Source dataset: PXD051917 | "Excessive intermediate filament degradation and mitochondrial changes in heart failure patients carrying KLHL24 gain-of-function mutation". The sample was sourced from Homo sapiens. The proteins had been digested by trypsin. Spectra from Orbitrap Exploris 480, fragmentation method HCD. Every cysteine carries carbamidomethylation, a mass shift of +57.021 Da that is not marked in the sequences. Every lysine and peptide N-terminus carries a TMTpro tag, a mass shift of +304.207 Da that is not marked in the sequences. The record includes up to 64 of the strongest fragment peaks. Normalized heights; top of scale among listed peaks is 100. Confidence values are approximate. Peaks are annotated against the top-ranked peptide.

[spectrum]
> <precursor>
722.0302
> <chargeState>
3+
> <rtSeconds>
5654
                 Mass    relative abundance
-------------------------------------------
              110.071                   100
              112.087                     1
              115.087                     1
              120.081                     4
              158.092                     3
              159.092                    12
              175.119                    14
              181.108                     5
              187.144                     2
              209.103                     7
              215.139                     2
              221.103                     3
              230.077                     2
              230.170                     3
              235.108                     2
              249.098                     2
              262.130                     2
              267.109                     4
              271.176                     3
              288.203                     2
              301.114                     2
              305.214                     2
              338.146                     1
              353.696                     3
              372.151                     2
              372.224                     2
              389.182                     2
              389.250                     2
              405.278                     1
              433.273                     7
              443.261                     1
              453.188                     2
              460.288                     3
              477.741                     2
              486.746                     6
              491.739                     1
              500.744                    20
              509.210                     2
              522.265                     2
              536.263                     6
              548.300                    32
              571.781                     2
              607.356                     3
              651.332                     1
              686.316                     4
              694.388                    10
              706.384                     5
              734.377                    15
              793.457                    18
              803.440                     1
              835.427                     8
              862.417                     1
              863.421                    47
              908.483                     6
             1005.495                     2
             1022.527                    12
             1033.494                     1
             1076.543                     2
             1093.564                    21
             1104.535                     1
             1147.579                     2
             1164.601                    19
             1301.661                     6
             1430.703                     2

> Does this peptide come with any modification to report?
No, there is none to report.

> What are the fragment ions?
m/z 110.07: H immonium
m/z 112.09: R-NH3 immonium
m/z 120.08: F immonium
m/z 158.09: y1-NH3
m/z 159.09: W immonium
m/z 175.12: y1
m/z 181.11: internal HA-CO
m/z 187.14: internal TI-CO
m/z 209.10: internal HA
m/z 215.14: internal TI
m/z 230.08: internal ND
m/z 235.11: internal SF
m/z 249.10: internal EH-H2O
m/z 267.11: internal EH
m/z 271.18: y2-NH3
m/z 288.20: y2
m/z 301.11: internal AND
m/z 305.21: cleaved tag
m/z 338.15: internal EHA
m/z 372.15: internal AAND
m/z 372.22: y3-NH3
m/z 389.25: y3
m/z 405.28: a1
m/z 433.27: b1
m/z 443.26: y4-NH3
m/z 453.19: internal WEH
m/z 460.29: y4
m/z 491.74: b5-H2O^2+
m/z 500.74: b5^2+
m/z 536.26: b6^2+
m/z 548.30: b2
m/z 571.78: b7^2+
m/z 607.36: y5
m/z 651.33: y12^2+
m/z 686.32: b9^2+
m/z 694.39: y6
m/z 706.38: a3
m/z 734.38: b3
m/z 793.46: y7
m/z 835.43: a4
m/z 863.42: b4
m/z 908.48: y8
m/z 1005.50: y9-NH3
m/z 1022.53: y9
m/z 1076.54: y10-NH3
m/z 1093.56: y10
m/z 1147.58: y11-NH3
m/z 1164.60: y11
m/z 1301.66: y12
m/z 1430.70: y13

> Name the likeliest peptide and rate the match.
QDWEHAANDVSFATIR (99%)

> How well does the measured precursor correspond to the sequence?
The error is +0.8 ppm relative to the theoretical m/z of 722.0296.

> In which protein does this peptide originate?
Signal transducer and activator of transcription 1-alpha/beta (STAT1, P42224), residues 41 to 56.

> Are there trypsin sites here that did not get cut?
None.